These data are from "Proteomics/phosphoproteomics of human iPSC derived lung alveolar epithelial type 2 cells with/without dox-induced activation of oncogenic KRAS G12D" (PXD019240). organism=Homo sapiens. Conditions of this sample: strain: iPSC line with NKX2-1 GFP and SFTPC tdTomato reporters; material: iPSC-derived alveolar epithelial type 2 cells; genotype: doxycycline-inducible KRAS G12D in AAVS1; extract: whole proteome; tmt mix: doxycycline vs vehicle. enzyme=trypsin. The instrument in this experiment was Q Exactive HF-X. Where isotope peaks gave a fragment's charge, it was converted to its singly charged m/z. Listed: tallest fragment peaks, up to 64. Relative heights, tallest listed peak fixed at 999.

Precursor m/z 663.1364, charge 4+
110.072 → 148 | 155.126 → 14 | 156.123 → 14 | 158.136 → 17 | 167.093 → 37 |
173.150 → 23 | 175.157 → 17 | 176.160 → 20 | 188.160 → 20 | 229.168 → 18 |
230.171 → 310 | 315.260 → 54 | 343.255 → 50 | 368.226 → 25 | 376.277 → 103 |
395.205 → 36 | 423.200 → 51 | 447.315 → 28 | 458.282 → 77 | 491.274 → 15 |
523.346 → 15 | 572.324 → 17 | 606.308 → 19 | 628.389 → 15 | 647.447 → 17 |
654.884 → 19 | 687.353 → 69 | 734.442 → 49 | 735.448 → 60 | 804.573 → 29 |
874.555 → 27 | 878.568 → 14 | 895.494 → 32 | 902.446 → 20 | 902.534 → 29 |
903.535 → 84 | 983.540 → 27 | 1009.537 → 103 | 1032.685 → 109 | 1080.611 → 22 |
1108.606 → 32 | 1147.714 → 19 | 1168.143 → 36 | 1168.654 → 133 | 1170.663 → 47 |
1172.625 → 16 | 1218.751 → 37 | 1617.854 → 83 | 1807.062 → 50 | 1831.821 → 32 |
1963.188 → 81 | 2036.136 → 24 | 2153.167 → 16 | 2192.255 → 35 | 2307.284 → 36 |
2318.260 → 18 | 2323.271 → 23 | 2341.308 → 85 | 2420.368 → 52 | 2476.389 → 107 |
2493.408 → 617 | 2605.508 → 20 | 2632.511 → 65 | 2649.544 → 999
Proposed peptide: (tmt)-LDNDTNATK(tmt)ADVEK(tmt)AK(tmt) [0.99]
Modifications: a TMT 6/10/11-plex tag on the N-terminus, a TMT 6/10/11-plex tag on K9, a TMT 6/10/11-plex tag on K14 and a TMT 6/10/11-plex tag on K16
Intensity explained: 48%
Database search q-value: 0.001
Protein's organism: Homo sapiens
Neutral mass: 2648.516 Da
Residues the ladder does not order: T5-N6, A7-K9, V12-E13
Peak identities: 2649.544: prec, 230.171: whole tag, 1032.685: y5, 376.277: y1, 1617.854: b11, 1963.188: y12, 458.282: b2, 687.353: b4, 315.260: a1, 343.255: b1, 1218.751: y7, 2307.284: y15, 2192.255: y14, 804.573: y3, 447.315: y2, 874.555: y10++, 902.446: b6, 1147.714: y6, 572.324: b3